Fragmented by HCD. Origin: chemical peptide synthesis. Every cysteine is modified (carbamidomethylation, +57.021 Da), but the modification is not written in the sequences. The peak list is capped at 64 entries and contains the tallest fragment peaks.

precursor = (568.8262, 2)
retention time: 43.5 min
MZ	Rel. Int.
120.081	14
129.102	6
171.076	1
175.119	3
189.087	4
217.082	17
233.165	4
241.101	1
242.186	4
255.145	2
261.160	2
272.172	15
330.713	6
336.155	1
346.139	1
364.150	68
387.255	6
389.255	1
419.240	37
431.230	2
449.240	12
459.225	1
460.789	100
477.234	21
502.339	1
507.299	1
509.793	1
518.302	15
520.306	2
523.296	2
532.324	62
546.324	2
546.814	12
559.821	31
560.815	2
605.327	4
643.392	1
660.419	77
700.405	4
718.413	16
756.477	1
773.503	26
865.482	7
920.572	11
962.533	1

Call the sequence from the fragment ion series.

Precursor neutral mass is 1135.638 Da (m/z 568.8262, charge state 2+).

y series from the C-terminal end, starting value H2O + H+ (19.018):
y1 175.119: +156.101 = R
y2 272.172: +97.053 = P
y3 419.240: +147.068 = F
y4 532.324: +113.084 = L/I
y5 660.419: +128.095 = K
y6 773.503: +113.084 = L/I
y7 920.572: +147.069 = F
Last y ion to whole peptide (MH+): 216.07 = tentatively D + T, or E + S, order unknown

b ions: N-terminus first, starting mass one proton (1.007):
b2 217.082: +216.075 = tentatively D + T, or E + S, order unknown
b3 364.150: +147.068 = F
b4 477.234: +113.084 = L/I
b5 605.327: +128.093 = K
b6 718.413: +113.086 = L/I
b7 865.482: +147.069 = F
b8 962.533: +97.051 = P
End of the b ladder to MH+ - H2O: 156.10 = R

So far the sequence reads <gap 216.075>FLKLFPR, with masses in place of the unread parts. Each L may be isoleucine.

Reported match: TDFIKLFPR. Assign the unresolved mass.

Gap 216.075 -> TD (216.075)
Total: 1135.639 Da calculated, 1135.638 Da from the precursor.

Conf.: almost certain
Peak annotations: 175.119 -> y1; 272.172 -> y2; 419.240 -> y3; 532.324 -> y4; 660.419 -> y5; 330.713 -> y5(2+); 773.503 -> y6; 387.255 -> y6(2+); 920.572 -> y7; 460.789 -> y7(2+); 518.302 -> y8(2+); 217.082 -> b2; 364.150 -> b3; 477.234 -> b4; 605.327 -> b5; 718.413 -> b6; 865.482 -> b7; 962.533 -> b8; 255.145 -> y2-17; 643.392 -> y5-17; 756.477 -> y6-17; 509.793 -> y8-17(2+); 346.139 -> b3-18; 459.225 -> b4-18; 700.405 -> b6-18; 189.087 -> a2; 336.155 -> a3; 449.240 -> a4; 559.821 -> prec-18(2+); 233.165 -> internal FI-28; 242.186 -> internal IK; 261.160 -> internal FI; 389.255 -> internal FIK; 502.339 -> internal FIKL; 120.081 -> F immonium